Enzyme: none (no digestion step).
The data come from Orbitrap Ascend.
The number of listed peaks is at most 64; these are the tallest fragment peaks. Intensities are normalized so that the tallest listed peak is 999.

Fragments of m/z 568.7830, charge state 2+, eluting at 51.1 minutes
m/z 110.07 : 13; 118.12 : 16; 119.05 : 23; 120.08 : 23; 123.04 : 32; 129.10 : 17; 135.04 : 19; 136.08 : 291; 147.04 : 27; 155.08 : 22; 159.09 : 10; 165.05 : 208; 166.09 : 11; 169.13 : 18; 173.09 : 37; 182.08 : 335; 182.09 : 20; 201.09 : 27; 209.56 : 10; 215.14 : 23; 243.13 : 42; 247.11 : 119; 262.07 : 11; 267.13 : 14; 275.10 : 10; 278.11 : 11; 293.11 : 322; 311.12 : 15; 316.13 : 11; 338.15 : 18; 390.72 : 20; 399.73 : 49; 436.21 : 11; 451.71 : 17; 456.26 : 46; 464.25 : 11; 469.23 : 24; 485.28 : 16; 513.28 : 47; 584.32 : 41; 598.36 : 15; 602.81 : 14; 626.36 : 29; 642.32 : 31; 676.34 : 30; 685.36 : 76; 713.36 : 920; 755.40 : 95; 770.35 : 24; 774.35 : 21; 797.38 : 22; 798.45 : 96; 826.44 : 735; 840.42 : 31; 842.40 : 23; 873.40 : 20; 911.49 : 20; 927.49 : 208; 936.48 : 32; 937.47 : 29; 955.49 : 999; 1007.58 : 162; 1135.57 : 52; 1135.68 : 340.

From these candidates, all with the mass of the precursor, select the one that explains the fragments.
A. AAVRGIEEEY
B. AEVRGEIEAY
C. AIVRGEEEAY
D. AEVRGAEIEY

D. Looking at matched b and y ions, we get 4 for A, 8 for B, 4 for C and 10 for D.

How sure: 99%
Annotated peaks:
- y1, 182.08
- y2, 311.12
- y8, 936.48
- b2, 201.09
- b4, 456.26
- b5, 513.28
- b6, 584.32
- b7, 713.36
- b8, 826.44
- b9, 955.49
- y2-H2O, 293.11
- b9-H2O, 937.47
- a2, 173.09
- a5, 485.28
- a7, 685.36
- a8, 798.45
- a9, 927.49
- int EI-CO, 215.14
- int EI, 243.13
- imm(Y), 136.08